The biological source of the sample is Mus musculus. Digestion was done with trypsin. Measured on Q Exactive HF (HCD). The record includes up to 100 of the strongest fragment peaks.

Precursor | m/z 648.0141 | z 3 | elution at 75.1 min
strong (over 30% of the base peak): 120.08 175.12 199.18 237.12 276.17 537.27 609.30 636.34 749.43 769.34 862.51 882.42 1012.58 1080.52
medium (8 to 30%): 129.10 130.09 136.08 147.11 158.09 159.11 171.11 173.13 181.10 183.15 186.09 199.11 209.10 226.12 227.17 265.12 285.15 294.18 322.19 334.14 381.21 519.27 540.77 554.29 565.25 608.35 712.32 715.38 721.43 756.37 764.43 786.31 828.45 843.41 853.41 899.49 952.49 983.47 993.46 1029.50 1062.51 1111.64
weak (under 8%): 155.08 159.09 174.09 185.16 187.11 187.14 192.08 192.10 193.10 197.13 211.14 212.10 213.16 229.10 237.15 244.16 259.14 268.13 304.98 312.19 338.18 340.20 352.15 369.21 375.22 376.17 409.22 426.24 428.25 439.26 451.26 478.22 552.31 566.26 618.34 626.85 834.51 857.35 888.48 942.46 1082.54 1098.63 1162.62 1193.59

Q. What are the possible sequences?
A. AHLSQVLLPTLGFSSDTR (99%)

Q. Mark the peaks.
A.
  769.34 y7
  276.17 y2
  636.34 b6
  1080.52 y10
  749.43 b7
  862.51 b8
  882.42 y8
  199.18 internal LL-CO
  120.08 F immonium
  175.12 y1
  537.27 b5
  181.10 internal PT-H2O
  199.11 internal PT
  565.25 y5
  171.11 internal LG
  983.47 y9
  209.10 b2
  158.09 y1-NH3
  712.32 y6
  322.19 b3
  1062.51 y10-H2O
  227.17 internal LL
  721.43 a7
  519.27 b5-H2O
  608.35 a6
  183.15 internal LP-CO
  540.77 y10²⁺
  185.16 internal VL-CO
  211.14 internal LP
  409.22 b4
  618.34 b6-H2O
  338.18 internal HLS
  375.22 b7²⁺
  478.22 y4
  376.17 y7-H2O²⁺
  1193.59 y11
  213.16 internal VL
  259.14 y2-NH3
  834.51 a8
  369.21 internal PTLG
  428.25 internal LSQV
Apparently also in the isolation window: TYSVSFPMFSK/2 at m/z 647.31, with y1 147.11, b2 265.12, b3 352.15, y3 381.21, y5 609.30, y6 756.37, y7 843.41, y8 942.46, y9 1029.50